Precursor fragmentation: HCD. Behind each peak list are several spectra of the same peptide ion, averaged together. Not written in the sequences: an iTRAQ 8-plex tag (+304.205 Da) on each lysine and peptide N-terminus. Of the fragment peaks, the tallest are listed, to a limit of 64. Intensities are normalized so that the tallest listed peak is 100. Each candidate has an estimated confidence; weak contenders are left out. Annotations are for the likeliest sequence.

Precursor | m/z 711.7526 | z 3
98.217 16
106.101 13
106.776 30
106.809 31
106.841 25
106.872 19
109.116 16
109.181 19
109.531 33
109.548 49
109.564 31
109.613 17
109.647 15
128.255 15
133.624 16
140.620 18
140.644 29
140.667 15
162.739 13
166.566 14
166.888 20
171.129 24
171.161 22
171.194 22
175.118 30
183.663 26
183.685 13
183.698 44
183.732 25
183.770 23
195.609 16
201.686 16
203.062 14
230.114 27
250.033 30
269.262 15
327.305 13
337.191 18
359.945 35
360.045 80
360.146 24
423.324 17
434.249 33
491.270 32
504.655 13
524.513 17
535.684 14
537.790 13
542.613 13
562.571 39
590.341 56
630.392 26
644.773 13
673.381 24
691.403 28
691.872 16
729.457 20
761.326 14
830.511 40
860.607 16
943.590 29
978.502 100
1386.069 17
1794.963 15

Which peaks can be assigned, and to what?
* 175.118 = y1
* 434.249 = b1
* 491.270 = b2
* 590.341 = b3
* 630.392 = y5
* 673.381 = b4-H2O
* 691.403 = b4
* 729.457 = y6
* 830.511 = y7
* 943.590 = y8
* 978.502 = b7

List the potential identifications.
EGVTATDLVLTVTQILR (prob. 0.99)

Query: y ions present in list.
y1, y5, y6, y7 and y8.

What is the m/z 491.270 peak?
Ion b2 is the peak at m/z 491.270: the first 2 residues (EG), charge 1+.

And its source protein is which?
Aconitate hydratase 2, mitochondrial (ACO2, Q94A28), residues 354 to 370.